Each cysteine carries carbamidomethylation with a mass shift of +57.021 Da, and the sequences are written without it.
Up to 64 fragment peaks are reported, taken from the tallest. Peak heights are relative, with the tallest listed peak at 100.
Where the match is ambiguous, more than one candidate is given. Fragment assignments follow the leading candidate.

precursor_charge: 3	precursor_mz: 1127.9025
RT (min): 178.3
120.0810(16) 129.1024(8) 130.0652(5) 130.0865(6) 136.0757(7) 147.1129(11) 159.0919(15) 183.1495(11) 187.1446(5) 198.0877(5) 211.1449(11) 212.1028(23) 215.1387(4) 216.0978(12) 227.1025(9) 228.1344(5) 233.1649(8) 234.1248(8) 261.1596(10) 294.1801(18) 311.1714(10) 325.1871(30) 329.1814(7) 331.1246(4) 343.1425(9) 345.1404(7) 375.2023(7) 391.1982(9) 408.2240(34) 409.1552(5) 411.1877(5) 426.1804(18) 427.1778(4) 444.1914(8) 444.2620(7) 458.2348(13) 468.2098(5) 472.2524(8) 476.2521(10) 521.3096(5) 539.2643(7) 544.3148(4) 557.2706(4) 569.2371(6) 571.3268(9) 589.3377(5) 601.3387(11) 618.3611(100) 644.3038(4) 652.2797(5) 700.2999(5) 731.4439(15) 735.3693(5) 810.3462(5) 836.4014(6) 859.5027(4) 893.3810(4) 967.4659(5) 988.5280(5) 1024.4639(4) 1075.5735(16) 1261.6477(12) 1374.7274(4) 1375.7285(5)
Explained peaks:
| m/z | ion |
|---|---|
| 147.1129 | y1 +K |
| 294.1801 | y2 +F |
| 408.2240 | y3 +N |
| 521.3096 | y4 +I |
| 618.3611 | y5 +P |
| 731.4439 | y6 +L |
| 859.5027 | y7 +Q |
| 988.5280 | y8 +E |
| 1075.5735 | y9 +S |
| 1261.6477 | y10 +W |
| 1374.7274 | y11 +L |
| 261.1596 | b2 +FL |
| 375.2023 | b3 +N |
| 476.2521 | b4 +T |
| 589.3377 | b5 +L |
| 129.1024 | y1-H2O |
| 130.0865 | y1-NH3 |
| 391.1982 | y3-NH3 |
| 601.3387 | y5-NH3 |
| 458.2348 | b4-H2O |
| 571.3268 | b5-H2O |
| 735.3693 | b6-NH3 |
| 967.4659 | b8-NH3 |
| 1024.4639 | b9-NH3 |
| 233.1649 | a2 |
| 183.1495 | int LP-CO |
| 187.1446 | int TL-CO |
| 198.0877 | int NT-H2O |
| 211.1449 | int LP |
| 212.1028 | int PN |
| 215.1387 | int TL |
| 216.0978 | int NT |
| 227.1025 | int PE |
| 228.1344 | int LN |
| 311.1714 | int LNT-H2O |
| 325.1871 | int PIN |
| 329.1814 | int LNT |
| 343.1425 | int PNM |
| 345.1404 | int SEQ |
| 411.1877 | int PSPE |
| 444.1914 | int PNMT |
| 472.2524 | int PINF |
| 557.2706 | int PNMTI |
| 569.2371 | int PEPNM |
| 120.0810 | F immonium |
| 136.0757 | Y immonium |
| 159.0919 | W immonium |
| 1375.7285 | y11 isotope |
Top candidate: FLNTLYTMGPSPEPNMTILWSEQLPINFK (prob. 99%)
Molecular formula: C157H237N35O44S2; Precursor mass error: +0.9 ppm; Matched intensity: 85%; From protein: Formate acetyltransferase (pflB, B4EV98); Species: Proteus mirabilis; Neutral mass: 3380.686 Da

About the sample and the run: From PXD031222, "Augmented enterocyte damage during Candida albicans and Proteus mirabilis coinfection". Organisms in this study: Candida albicans and Proteus mirabilis HI4320. Sample conditions: strain: HI4320; medium: KBM cell culture medium; treatment: none (unconditioned medium); time: 5 h. Digestion protease: trypsin. Measurements were performed with Q Exactive HF as the instrument.